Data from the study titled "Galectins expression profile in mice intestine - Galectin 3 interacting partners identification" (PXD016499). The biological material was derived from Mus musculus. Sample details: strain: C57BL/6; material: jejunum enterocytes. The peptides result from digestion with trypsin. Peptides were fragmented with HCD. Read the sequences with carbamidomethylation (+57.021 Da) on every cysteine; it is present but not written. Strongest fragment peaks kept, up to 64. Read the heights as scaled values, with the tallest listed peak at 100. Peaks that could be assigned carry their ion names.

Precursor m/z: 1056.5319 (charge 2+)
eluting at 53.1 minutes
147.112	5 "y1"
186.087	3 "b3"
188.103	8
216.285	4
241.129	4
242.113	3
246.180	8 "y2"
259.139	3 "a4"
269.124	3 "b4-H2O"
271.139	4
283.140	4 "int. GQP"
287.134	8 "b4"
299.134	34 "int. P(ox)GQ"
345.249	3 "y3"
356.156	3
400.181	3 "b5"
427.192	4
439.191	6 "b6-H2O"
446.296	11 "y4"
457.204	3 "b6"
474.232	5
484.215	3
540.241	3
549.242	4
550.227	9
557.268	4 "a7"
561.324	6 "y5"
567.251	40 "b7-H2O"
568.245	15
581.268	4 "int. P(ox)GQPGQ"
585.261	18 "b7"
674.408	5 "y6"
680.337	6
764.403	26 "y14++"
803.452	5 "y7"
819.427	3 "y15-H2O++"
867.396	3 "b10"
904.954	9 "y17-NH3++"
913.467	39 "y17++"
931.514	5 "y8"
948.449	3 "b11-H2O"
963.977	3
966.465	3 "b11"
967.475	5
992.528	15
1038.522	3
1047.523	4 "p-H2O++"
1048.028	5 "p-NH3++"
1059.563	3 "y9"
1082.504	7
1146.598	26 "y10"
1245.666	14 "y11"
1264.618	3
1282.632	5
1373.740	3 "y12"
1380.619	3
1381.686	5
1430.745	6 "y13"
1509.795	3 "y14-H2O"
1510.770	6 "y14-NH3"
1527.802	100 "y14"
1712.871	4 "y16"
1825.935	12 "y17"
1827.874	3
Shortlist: {"GAGTP(ox)GQPGQVSQQELDTVVK": "90%"}
Chemical formula: C88H146N26O34
Theoretical neutral mass: 2111.0495 Da